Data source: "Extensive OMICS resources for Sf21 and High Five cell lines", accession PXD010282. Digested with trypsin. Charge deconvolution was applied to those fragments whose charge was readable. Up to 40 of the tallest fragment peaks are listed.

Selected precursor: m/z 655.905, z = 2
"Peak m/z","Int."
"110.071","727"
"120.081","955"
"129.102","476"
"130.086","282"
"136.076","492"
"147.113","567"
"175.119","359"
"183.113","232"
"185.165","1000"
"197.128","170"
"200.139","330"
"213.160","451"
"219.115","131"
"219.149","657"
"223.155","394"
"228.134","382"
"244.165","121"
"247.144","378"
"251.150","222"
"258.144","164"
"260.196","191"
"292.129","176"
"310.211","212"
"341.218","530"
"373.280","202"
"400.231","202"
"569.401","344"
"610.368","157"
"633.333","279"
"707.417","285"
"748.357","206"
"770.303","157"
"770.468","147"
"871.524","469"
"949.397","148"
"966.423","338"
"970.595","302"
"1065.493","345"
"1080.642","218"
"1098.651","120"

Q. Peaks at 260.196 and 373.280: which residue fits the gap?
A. The gap is 113.084, which matches leucine or isoleucine (L/I), residue mass 113.084.

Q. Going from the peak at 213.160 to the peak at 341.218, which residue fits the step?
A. The gap amounts to 128.058; the matching residue is glutamine (Q) at residue mass 128.059.

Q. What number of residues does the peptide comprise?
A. The peptide has 12 residues.

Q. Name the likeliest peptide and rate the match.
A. IVQVTNSPVLIK
How sure: confident
Runners-up: none found

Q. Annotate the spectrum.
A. y1 +K at 147.113, y2 +I at 260.196, y3 +L at 373.280, y5 +PV at 569.401, y8 +TNS at 871.524, y9 +V at 970.595, y10 +Q at 1098.651, b2 +IV at 213.160, b3 +Q at 341.218, y1-H2O at 129.102, y1-NH3 at 130.086, y10-H2O at 1080.642, a2 at 185.165, int. PVL at 310.211

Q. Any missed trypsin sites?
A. The peptide contains none.

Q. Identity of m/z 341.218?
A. m/z 341.218 is b3: the first 3 residues (IVQ), charge 1+.

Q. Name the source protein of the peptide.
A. Zinc finger protein 791 (LOC118276848, A0A9R0ERI5, Spodoptera frugiperda), residues 179 to 190; number of other genes with the same peptide: 1.